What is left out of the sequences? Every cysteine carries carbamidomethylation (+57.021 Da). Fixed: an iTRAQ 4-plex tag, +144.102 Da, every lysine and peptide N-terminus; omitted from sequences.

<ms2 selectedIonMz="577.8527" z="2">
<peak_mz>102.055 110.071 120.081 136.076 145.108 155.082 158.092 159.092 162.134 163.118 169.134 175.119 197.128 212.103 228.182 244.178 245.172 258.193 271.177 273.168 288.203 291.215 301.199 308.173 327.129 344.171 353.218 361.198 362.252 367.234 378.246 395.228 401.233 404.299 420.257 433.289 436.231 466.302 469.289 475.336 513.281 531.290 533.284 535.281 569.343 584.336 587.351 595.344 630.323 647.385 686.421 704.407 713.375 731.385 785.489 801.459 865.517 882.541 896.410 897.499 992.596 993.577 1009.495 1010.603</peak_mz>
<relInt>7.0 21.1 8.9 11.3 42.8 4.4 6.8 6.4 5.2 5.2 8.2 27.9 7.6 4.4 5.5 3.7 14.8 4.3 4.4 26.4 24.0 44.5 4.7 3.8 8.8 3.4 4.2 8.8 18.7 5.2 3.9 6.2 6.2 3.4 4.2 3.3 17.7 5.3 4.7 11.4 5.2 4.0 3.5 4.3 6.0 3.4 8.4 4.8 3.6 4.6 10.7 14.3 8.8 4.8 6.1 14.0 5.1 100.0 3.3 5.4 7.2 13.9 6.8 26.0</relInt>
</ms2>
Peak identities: y(8) at 882.54, intact tag at 145.11, y(1) at 175.12, b(1) at 273.17, y(2) at 288.20, a(1) at 245.17, y(6) at 686.42, y(5) at 587.35, imm(E) at 102.06, y(1)-NH3 at 158.09, y(7) at 785.49, precursor-NH3++ at 569.34, internal-PVVGL at 466.30, y(8)-NH3 at 865.52, internal-PVVGLE at 595.34, b(3) at 469.29, y(2)-NH3 at 271.18, internal-PVVG at 353.22
Assignment: QPVVGLELR (99%)
Modifications: only the fixed ones | Elemental formula: C49[13C]3H91N14[15N]O14 | Theoretical neutral mass: 1153.6941 Da | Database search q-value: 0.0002 | Protein: EF-hand domain-containing family member B (Efhb, Q8CDU5) | Residues: 181-189 | Protein's organism: Mus musculus | Observed mass: 1153.691 Da

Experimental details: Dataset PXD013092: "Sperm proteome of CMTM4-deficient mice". Sample source (organism): Mus musculus. Sample details: material: sperm; itraq mix: Cmtm4 knockout and wild type. Proteolytic enzyme: trypsin. The instrument was Q Exactive.